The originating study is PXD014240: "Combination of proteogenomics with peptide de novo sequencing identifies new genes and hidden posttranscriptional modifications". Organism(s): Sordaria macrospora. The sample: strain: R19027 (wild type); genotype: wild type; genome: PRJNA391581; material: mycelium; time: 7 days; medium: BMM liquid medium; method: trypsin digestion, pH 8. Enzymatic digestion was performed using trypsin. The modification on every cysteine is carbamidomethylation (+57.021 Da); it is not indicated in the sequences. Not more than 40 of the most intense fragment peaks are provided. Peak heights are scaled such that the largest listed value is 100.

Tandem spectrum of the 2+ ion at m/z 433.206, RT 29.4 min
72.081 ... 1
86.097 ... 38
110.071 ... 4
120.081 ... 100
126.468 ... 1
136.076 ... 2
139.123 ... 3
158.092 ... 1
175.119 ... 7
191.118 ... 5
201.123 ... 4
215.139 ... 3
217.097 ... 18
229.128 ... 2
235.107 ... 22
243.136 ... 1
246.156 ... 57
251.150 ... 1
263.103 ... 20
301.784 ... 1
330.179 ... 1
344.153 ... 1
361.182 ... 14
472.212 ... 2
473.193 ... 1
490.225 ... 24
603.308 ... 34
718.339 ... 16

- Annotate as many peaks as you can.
  * 175.119 = y1 +R
* 246.156 = y2 +A
* 361.182 = y3 +D
* 490.225 = y4 +E
* 603.308 = y5 +I
* 718.339 = y6 +D
* 263.103 = b2 +FD
* 158.092 = y1-NH3
* 229.128 = y2-NH3
* 344.153 = y3-NH3
* 472.212 = y4-H2O
* 235.107 = a2
* 215.139 = IE-CO internal
* 243.136 = IE internal
* 86.097 = imm. L/I
* 120.081 = imm. F

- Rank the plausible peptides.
  FDIEDAR
Confidence: 0.99
Lower-ranked matches: n/a

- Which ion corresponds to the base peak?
  Identity of m/z 120.081: imm. F - the immonium ion of phenylalanine.

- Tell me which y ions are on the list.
  y1, y2, y3, y4, y5 and y6.

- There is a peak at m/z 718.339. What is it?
  m/z: 718.339 | Ion: y6 | Description: the last 6 residues (DIEDAR), charge 1+

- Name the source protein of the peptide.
  S-adenosyl-L-methionine-dependent methyltransferase (SMACR_09871, A0A8S8Z953), residues 86 to 92.